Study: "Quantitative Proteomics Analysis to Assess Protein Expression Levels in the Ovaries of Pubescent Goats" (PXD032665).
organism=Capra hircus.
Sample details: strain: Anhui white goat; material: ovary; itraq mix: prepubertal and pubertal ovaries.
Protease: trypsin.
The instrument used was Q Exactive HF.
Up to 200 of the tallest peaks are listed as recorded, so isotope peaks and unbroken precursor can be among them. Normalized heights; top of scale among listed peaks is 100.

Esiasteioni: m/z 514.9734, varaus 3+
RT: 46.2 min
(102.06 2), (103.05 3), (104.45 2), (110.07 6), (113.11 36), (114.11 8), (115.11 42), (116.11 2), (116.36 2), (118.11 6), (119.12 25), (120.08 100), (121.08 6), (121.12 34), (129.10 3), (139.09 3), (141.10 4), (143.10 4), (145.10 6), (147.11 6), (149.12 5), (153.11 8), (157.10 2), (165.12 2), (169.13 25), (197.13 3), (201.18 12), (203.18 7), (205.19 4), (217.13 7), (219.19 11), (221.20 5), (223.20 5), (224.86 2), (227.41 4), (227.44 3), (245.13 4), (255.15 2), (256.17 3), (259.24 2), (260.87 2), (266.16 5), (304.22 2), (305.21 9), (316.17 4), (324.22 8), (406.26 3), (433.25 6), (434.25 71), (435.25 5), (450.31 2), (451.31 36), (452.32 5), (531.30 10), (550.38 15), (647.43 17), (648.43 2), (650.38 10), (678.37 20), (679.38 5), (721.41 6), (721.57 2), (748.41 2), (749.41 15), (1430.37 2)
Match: (itraq8)-EPFAFPVK(itraq8)
Probability: 0.99
Precursor mass error: -5.4 ppm
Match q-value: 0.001
From protein: Chromosome 11 open reading frame 54 (C11orf54, A0A452EUD4)
Residues: 44-51
Species: Capra hircus
Precursor neutral mass: 1541.898 Da
Ion assignments: 451.31: y1; 550.38: y2; 647.43: y3; 324.22: y3++; 434.25: b1; 531.30: b2; 678.37: b3; 749.41: b4; 406.26: a1; 650.38: a3; 721.41: a4; 102.06: Imm-E; 305.21: cleaved tag; 113.11: tag reporter; 114.11: tag reporter; 115.11: tag reporter; 116.11: tag reporter; 118.11: tag reporter; 119.12: tag reporter; 121.12: tag reporter; 435.25: b1 isotope; 452.32: y1 isotope; 648.43: y3 isotope; 679.38: b3 isotope